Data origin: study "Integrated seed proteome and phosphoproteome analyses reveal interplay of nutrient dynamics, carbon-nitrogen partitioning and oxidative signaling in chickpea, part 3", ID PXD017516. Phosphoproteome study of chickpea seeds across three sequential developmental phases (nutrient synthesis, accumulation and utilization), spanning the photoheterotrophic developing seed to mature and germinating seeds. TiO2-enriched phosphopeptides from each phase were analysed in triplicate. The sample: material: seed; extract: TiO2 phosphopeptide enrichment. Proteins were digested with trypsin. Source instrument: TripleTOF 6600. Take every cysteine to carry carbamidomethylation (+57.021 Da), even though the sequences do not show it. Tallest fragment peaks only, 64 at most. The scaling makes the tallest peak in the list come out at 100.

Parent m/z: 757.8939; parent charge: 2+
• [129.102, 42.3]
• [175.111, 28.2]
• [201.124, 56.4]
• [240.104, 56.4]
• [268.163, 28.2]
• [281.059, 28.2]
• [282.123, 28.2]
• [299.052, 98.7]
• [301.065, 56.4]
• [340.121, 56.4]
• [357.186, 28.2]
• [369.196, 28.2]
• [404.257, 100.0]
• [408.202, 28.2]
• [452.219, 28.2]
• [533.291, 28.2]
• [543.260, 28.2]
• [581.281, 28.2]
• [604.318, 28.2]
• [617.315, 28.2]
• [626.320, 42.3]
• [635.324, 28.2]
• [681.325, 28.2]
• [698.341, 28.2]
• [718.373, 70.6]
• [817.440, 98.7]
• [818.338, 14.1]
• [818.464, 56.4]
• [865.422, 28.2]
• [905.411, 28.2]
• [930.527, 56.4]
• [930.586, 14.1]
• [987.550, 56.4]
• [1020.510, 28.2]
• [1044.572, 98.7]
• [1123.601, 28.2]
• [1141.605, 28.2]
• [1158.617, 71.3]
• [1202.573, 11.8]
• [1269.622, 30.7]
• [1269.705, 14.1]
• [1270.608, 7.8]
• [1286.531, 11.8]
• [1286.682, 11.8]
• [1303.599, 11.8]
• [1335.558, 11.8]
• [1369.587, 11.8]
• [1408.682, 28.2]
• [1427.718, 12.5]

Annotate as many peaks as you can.
129.10 (y1-H2O), 201.12 (a2), 404.26 (y4), 533.29 (y5), 635.32 (y13-NH3²⁺), 681.33 (b7-NH3), 698.34 (b7), 718.37 (y7), 817.44 (y8), 930.53 (y9), 987.55 (y10), 1044.57 (y11), 1141.61 (y12-NH3), 1158.62 (y12), 1269.62 (b13), 1286.68 (y13)

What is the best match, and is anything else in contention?
VEQNGGIVNAETGVK, probability 99%